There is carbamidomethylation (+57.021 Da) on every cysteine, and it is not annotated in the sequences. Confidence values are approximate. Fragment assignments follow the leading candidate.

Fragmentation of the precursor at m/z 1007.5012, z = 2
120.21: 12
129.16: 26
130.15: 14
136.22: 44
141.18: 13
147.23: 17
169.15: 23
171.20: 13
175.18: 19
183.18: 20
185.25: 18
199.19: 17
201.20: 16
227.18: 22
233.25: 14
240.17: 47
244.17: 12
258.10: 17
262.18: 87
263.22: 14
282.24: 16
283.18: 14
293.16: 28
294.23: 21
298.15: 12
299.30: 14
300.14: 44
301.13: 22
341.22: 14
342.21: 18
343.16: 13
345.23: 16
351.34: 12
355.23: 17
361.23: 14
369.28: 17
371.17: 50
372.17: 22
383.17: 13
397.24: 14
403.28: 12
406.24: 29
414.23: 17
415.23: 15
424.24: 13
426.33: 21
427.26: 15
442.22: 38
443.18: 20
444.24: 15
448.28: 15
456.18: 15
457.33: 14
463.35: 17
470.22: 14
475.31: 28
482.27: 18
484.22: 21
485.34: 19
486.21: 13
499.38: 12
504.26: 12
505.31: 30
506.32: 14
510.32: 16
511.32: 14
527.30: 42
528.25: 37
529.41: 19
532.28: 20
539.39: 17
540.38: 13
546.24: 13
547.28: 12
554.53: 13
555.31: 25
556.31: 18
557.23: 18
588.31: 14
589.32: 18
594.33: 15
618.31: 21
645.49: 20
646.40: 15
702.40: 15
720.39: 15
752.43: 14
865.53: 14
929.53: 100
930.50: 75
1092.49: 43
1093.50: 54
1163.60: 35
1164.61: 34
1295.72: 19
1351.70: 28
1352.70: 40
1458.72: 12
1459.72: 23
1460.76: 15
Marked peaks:
- 175.18: y1+
- 262.18: y2+
- 448.28: y4+
- 505.31: y5+
- 618.31: y6+
- 929.53: y9+
- 1092.49: y10+
- 1163.60: y11+
- 1351.70: y13+
- 258.10: b3+
- 720.39: b7+
- 1295.72: b12+
- 244.17: y2-H2O+
- 240.17: b3-H2O+
- 403.28: b4-H2O+
- 532.28: b5-H2O+
- 702.40: b7-H2O+ or y7-NH3+
- 136.22: Y immonium
- 930.50: y9+ isotope
Candidates:
1) GSIYELGMAYPLTLGADSR | very high
Error: +0.1 ppm; Intensity explained: 30%; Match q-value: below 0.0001; Taxon: Salmonella phage; Neutral mass: 2012.988 Da; Residues whose order the peaks leave open: G1-I3, Y4-L6, P11-L12, A16-D17

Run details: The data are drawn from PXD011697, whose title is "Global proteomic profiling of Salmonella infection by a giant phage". In terms of species, the sample is from Salmonella phage SPN3US. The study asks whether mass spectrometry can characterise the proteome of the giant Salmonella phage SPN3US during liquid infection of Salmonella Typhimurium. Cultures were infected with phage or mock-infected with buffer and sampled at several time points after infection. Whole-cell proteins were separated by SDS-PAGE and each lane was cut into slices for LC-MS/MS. The protease used was trypsin. Measured on Orbitrap Fusion Lumos. Fragment masses are of low resolution, good to about 0.5 m/z.